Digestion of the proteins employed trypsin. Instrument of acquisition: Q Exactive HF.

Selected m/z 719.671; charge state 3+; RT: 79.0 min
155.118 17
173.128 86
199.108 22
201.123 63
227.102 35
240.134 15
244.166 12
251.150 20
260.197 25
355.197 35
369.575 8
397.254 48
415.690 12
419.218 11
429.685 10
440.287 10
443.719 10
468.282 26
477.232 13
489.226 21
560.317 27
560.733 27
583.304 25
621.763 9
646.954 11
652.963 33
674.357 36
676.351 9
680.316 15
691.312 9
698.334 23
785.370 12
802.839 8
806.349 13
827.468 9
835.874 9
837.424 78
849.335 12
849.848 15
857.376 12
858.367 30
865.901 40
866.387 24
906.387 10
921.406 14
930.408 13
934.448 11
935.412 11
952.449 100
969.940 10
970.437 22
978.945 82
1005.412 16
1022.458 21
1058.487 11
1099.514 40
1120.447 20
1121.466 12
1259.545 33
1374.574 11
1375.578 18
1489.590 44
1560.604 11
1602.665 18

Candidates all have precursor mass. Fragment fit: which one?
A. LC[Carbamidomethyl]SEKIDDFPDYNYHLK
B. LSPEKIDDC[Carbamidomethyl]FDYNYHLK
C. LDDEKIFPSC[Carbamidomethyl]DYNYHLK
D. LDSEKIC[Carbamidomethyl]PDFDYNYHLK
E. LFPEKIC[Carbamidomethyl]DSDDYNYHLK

LSPEKIDDC[Carbamidomethyl]FDYNYHLK, candidate B.

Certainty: near certain
Peak assignments:
- a2, 173.128
- PE-CO internal, 199.108
- b2, 201.123
- PE internal, 227.102
- HL internal, 251.150
- y2, 260.197
- PEK internal, 355.197
- y3, 397.254
- y6^2, 419.218
- PEKI internal, 468.282
- y4, 560.317
- PEKID internal, 583.304
- y9-NH3^2, 621.763
- y15^3, 652.963
- y5, 674.357
- PEKIDD internal, 698.334
- y6, 837.424
- y13-NH3^2, 857.376
- y13^2, 865.901
- y14-H2O^2, 921.406
- y14^2, 930.408
- y7-H2O, 934.448
- y7-NH3, 935.412
- y7, 952.449
- y15-H2O^2, 969.940
- y15-NH3^2, 970.437
- y15^2, 978.945
- y16^2, 1022.458
- b9, 1058.487
- y8, 1099.514
- y9, 1259.545
- y10, 1374.574
- y11, 1489.590
- y12, 1602.665